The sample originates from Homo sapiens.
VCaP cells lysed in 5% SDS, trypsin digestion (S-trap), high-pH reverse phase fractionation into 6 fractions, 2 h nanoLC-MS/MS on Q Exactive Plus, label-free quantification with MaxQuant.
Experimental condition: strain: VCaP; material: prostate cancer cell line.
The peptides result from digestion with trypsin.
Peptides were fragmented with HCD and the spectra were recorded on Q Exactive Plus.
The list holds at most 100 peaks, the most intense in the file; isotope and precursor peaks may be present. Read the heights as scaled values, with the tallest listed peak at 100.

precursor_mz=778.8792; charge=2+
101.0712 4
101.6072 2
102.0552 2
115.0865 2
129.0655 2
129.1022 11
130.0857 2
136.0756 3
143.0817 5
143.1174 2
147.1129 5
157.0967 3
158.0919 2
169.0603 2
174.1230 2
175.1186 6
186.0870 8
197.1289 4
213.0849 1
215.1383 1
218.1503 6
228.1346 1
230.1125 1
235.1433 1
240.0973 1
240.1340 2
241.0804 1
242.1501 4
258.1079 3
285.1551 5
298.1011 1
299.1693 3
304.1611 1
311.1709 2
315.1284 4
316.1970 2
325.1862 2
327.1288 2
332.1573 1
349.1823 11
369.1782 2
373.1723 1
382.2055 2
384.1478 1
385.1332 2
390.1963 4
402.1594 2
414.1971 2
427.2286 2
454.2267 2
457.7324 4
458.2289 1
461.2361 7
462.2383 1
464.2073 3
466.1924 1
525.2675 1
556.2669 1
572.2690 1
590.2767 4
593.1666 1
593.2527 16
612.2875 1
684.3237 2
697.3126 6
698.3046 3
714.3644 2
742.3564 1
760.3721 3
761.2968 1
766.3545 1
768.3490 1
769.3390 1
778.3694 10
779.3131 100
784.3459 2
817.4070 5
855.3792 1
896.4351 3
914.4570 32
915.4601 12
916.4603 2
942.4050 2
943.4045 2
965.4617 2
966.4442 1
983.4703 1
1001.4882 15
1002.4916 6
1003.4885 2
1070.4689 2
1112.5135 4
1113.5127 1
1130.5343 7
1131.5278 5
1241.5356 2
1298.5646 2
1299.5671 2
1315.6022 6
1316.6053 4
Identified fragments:
- y10, 914.4570
- y11, 1001.4882
- y10 M+1, 915.4601
- y1-H2O, 129.1022
- int GQ, 186.0870
- y12, 1130.5343
- y5, 461.2361
- y11 M+1, 1002.4916
- y2, 218.1503
- y14, 1315.6022
- int VGQ, 285.1551
- y1, 147.1129
- y12 M+1, 1131.5278
- y9, 817.4070
- b2, 143.0817
- y4, 390.1963
- b3, 242.1501
- y10²⁺, 457.7324
- y6, 590.2767
- int GQE, 315.1284
- y12-H2O, 1112.5135
- immonium Q, 101.0712
- y14 M+1, 1316.6053
- y8, 760.3721
- b4, 299.1693
- y10-H2O, 896.4351
- int VG, 157.0967
- int QE, 258.1079
- a2, 115.0865
- int PGGLE, 454.2267
- y14-NH3, 1298.5646
- y1-NH3, 130.0857
- immonium E, 102.0552
- int VGQE, 414.1971
- y10 M+2, 916.4603
- int GQES, 402.1594
- int AG, 129.0655
- y11 M+2, 1003.4885
- int PGGL, 325.1862
- b5, 427.2286
- int GQ-CO, 158.0919
- y14-NH3 M+1, 1299.5671
- int QE-CO, 230.1125
- y11-H2O, 983.4703
- y4-NH3, 373.1723
- int QE-H2O, 240.0973
- int AVG, 228.1346
- b6, 556.2669
- y5 M+1, 462.2383
- int PGGLEA, 525.2675
- y12-H2O M+1, 1113.5127
- y6-H2O, 572.2690
Peptide candidates:
1) AAVGQESPGGLEAGN[+0.9840]AK 0.98
Molecular formula: C64H105N19O26; Calculated monoisotopic mass: 1555.7478 Da; Error: -2.5 ppm; Explained intensity: 50%; Bonds covered: 13 of 16; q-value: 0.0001; Measured neutral mass: 1555.744 Da; Order not shown by the fragments: G10-L11, G14-N15